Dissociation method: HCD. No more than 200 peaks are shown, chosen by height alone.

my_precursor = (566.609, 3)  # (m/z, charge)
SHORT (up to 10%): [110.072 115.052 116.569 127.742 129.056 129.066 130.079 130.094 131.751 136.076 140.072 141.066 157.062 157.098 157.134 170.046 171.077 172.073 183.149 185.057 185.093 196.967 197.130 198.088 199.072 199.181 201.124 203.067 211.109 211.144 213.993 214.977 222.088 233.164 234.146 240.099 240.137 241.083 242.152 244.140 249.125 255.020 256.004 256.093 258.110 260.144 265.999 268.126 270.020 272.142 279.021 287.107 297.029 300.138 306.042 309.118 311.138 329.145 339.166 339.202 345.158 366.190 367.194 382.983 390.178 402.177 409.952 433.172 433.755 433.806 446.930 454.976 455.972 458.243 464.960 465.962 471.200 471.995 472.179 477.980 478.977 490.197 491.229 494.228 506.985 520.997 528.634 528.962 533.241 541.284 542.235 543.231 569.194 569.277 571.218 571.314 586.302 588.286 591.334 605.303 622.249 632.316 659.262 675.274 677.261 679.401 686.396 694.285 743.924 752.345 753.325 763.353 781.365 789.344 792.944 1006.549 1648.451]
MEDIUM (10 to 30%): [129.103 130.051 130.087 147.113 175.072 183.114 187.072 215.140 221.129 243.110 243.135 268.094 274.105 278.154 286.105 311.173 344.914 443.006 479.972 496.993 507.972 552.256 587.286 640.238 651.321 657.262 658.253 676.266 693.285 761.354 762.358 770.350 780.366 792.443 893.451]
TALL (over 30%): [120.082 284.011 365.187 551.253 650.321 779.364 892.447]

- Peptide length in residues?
  16 residues long.

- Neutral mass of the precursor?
  1696.805 Da, the result of (m/z minus 1.00728) times 3.

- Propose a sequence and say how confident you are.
  1) DSTFGNALIEVGESMK, almost certain

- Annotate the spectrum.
  120.082 Imm-F, 129.103 y1-H2O, 130.087 y1-NH3, 147.113 y1, 157.098 VG internal, 172.073 GN internal, 175.072 a2, 185.057 b2-H2O, 187.072 GE internal, 203.067 b2, 215.140 IE-CO internal, 221.129 TF-CO internal, 243.110 GNA internal, 243.135 IE internal, 244.140 IE internal isotope, 249.125 TF internal, 256.093 GES-H2O internal, 260.144 y2-H2O, 274.105 GES internal, 278.154 y2, 286.105 b3-H2O, 287.107 b3-H2O isotope, 365.187 y3, 366.190 y3 isotope, 367.194 y3 2nd isotope, 390.178 FGNA internal, 433.172 b4-H2O, 490.197 b5-H2O, 494.228 y4, 533.241 y5-H2O, 551.253 y5, 552.256 y5 isotope, 622.249 b6, 632.316 y6-H2O, 650.321 y6, 651.321 y6 isotope, 675.274 b7-H2O, 676.266 b7-NH3, 693.285 b7, 694.285 b7 isotope, 761.354 y7-H2O, 762.358 y7-H2O isotope, 779.364 y7, 780.366 y7 isotope, 781.365 y7 2nd isotope, 789.344 b8-NH3, 892.447 y8, 893.451 y8 isotope

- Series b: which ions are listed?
  b2, b6 and b7.